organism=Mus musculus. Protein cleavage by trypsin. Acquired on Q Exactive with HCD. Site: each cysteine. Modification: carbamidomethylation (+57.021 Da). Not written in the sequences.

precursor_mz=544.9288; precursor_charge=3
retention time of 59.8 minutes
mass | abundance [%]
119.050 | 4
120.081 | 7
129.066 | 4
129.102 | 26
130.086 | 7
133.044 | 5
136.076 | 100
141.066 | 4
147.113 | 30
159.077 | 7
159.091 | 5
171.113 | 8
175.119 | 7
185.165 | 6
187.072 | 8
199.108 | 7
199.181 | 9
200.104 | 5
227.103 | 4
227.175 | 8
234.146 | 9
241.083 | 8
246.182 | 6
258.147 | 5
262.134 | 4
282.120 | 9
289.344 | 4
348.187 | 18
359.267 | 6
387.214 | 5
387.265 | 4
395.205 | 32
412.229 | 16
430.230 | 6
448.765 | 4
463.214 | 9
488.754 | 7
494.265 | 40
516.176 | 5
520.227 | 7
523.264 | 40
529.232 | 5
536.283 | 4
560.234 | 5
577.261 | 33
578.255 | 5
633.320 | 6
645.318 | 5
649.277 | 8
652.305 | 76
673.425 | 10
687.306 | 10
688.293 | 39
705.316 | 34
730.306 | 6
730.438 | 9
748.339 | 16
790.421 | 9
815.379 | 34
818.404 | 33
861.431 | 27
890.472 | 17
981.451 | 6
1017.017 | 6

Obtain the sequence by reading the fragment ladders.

The precursor's neutral mass is 1631.765 Da, given m/z 544.9288 and charge 3+.

The y series is read from the C-terminus and starts from water plus a proton (19.018):
y1 147.113: +128.095 = K
y2 234.146: +87.033 = S
y ion 348.187: +114.041 = maybe N, or G + G
y ion 463.214: +115.027 = D
y ion 577.261: +114.047 = N
y ion 705.316: +128.055 = Q
y ion 818.404: +113.088 = L/I
y ion 981.451: +163.047 = Y
Last y -> MH+ (whole peptide): 651.32 = a stretch of undetermined residues

b series, reading in from the N-terminus, initial value a proton (1.007):
b ion 282.120: +281.113 = a stretch of undetermined residues
b ion 395.205: +113.085 = L/I
b ion 523.264: +128.059 = Q
b ion 652.305: +129.041 = E
b ion 815.379: +163.074 = Y

So far the sequence reads <gap 281.113>LQEYLQND<gap 114.041>SK, with masses in place of the unread parts. L stands for leucine or isoleucine, which have the same mass.

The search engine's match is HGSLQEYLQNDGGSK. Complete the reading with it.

HGS accounts for the 281.113 gap (calc. 281.112).
GG accounts for the 114.041 gap (calc. 114.043).
The peptide's calculated mass is 1631.754 Da.

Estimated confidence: firm
What each peak is:
129.102: y1-H2O
130.086: y1-NH3
136.076: imm. Y
147.113: y1
234.146: y2
258.147: internal GSL
262.134: b5 2+
282.120: b3
348.187: y4
395.205: b4
463.214: y5
523.264: b5
560.234: y6-NH3
577.261: y6
652.305: b6
687.306: y7-H2O
688.293: y7-NH3
705.316: y7
815.379: b7
818.404: y8
981.451: y9
Looks chimeric with: TPCEEILVK, 2+, precursor 544.79. Ions: b2 199.108, y2 246.182, y3 359.267, b6 730.306, y6 730.438, y7 890.472